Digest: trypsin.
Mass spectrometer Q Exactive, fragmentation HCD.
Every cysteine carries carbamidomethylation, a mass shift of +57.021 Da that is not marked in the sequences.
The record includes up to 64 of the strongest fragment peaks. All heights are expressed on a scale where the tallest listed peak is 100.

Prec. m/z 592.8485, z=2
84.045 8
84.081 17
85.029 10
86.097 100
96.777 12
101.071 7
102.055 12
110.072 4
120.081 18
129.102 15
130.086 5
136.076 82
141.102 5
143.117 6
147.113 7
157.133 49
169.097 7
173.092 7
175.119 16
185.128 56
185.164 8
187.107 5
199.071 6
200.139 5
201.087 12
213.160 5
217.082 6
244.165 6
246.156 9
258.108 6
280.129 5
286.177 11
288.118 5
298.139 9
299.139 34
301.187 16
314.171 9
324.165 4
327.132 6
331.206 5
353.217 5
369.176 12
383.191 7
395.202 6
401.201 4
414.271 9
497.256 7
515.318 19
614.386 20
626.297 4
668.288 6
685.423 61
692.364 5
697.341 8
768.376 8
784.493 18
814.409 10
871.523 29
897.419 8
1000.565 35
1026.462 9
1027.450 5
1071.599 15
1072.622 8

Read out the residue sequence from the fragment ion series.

Precursor at m/z 592.8485 and 2+, hence neutral mass 1183.682 Da.

y series | from C-terminus | start H2O + H+ (19.018):
y1 147.113: +128.095 = K
y2 244.165: +97.052 = P
y3 301.187: +57.022 = G
y4 414.271: +113.084 = L/I
y5 515.318: +101.047 = T
y6 614.386: +99.068 = V
y7 685.423: +71.037 = A
y8 784.493: +99.070 = V
y9 871.523: +87.030 = S
y10 1000.565: +129.042 = E
y11 1071.599: +71.034 = A
Last y -> MH+ (whole peptide): 113.09 = L/I

The b series goes from the N-terminus, and its starting value is a proton (1.007):
b2 185.128: +184.121 = a gap that may be A + L/I (this step gives no order)
b3 314.171: +129.043 = E
b4 401.201: +87.030 = S

So the match is LAESVAVTLGPK, and its mass works out to 1183.681 Da. The steps do not tell L from I, so the letters chosen there are not shown by the ladders.

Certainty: near certain
Fragment assignments: Imm-L/I (86.097), y7 (685.423), b2 (185.128), a2 (157.133), y10 (1000.565), y9 (871.523), y6 (614.386), y5 (515.318), y8 (784.493), Imm-K-NH3 (84.081), y3 (301.187), y1-H2O (129.102), y11 (1071.599), Imm-E (102.055), int(AE) (201.087), a3 (286.177), y4 (414.271), b3 (314.171), Imm-E-H2O (84.045), b4-H2O (383.191), int(SV-H2O) (169.097), y1 (147.113), int(AE-CO) (173.092), int(ES) (217.082), int(ES-H2O) (199.071), y2 (244.165), y1-NH3 (130.086), int(SV) (187.107), int(AES) (288.118), b4 (401.201)